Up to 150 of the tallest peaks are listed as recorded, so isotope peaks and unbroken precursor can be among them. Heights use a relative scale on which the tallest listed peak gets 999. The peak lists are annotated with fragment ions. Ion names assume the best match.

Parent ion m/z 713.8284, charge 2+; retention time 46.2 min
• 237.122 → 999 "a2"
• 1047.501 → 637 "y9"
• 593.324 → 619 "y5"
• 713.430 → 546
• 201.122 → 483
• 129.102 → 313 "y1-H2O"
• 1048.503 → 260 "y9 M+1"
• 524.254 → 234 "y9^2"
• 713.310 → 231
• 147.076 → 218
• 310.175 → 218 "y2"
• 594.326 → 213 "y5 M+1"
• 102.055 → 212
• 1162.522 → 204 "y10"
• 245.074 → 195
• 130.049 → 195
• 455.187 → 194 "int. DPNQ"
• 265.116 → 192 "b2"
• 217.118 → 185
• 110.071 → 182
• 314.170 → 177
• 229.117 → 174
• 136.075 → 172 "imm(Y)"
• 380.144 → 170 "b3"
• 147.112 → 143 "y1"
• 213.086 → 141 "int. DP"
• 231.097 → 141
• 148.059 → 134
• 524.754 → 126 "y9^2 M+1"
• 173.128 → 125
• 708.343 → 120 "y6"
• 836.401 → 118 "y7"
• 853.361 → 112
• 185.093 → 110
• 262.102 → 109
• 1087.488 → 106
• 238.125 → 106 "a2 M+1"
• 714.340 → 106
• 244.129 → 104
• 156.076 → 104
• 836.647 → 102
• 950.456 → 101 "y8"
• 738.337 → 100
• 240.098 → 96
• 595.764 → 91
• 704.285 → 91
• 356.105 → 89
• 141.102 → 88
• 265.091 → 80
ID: TYDPNQDPSVYK
ID confidence: 0.99
PTMs: none
Elemental formula: C63H91N15O23
Theoretical neutral mass: 1425.6412 Da
Mass error: +0.7 ppm
Intensity explained: 53%
Backbone bonds with an ion: 8 of 11
Protein: Small ribosomal subunit protein bS16 (rpsP, A0ABX6J5R7)
Residues: 39-50
Observed mass: 1425.642 Da
Peptide ends: one end was not made by the enzyme
Residues whose order the peaks leave open: T1-Y2, P8-V10

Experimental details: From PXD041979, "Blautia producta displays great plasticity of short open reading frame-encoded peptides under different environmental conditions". Sample origin: Blautia producta ATCC 27340 = DSM 2950. Sample conditions: strain: DSM 2950; genome: CP039126; material: cells; time: exponential phase; medium: YCFA; extract: low-molecular-weight fraction, basic depletion (ACN/TEAB). The proteins had been digested by trypsin. Fragmentation type: HCD.